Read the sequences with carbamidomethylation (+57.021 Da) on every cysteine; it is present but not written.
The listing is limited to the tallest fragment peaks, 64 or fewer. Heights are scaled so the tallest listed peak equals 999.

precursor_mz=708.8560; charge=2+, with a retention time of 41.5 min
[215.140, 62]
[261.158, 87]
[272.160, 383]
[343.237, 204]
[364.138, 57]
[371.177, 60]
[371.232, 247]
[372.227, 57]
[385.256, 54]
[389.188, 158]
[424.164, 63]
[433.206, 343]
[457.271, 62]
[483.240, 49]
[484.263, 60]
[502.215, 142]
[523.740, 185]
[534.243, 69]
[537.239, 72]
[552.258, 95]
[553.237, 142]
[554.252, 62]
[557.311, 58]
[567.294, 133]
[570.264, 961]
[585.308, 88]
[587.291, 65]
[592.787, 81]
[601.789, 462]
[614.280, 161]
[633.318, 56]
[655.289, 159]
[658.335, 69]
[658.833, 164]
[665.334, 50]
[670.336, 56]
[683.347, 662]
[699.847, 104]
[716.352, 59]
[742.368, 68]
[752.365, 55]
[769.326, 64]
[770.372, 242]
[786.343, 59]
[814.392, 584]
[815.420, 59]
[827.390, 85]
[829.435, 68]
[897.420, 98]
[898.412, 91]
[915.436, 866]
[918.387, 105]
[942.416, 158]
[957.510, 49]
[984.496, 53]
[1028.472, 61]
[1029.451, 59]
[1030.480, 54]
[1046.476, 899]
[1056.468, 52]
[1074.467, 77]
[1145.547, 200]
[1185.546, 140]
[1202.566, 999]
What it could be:
1) TIGVMTMIHGDNK - 99%
Calculated mass: 1415.6901 Da
Precursor mass error: +5.2 ppm
Intensity explained: 77%
Bonds covered: 10 of 12
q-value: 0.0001
Observed mass: 1415.697 Da
Order not fixed by the main ion series: G10-D11, N12-K13
Peak identities: [(1202.566, "y11"), (570.264, "y5"), (1046.476, "y9"), (915.436, "y8"), (683.347, "y6"), (814.392, "y7"), (601.789, "y11 2+"), (272.160, "b3"), (433.206, "y4"), (371.232, "b4"), (343.237, "a4"), (1145.547, "y10"), (523.740, "y9 2+"), (389.188, "GVMT internal"), (553.237, "y5-NH3"), (1185.546, "y11-NH3"), (699.847, "precursor-H2O 2+"), (897.420, "y8-H2O"), (552.258, "y5-H2O"), (898.412, "y8-NH3"), (585.308, "b6-H2O"), (261.158, "y2"), (592.787, "y11-H2O 2+"), (658.335, "y12 2+"), (829.435, "b8-H2O"), (215.140, "b2"), (1028.472, "y9-H2O"), (484.263, "b5-H2O"), (1029.451, "y9-NH3"), (716.352, "b7-H2O"), (364.138, "MTM internal"), (984.496, "b9"), (665.334, "y6-H2O"), (483.240, "TMIH internal")]

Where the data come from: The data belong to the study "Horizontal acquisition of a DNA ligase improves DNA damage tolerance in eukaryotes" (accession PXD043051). The sample material stems from Adineta vaga. Sample conditions: material: whole animal soluble protein extract. Digestion enzyme: trypsin. Instrument used: timsTOF Pro.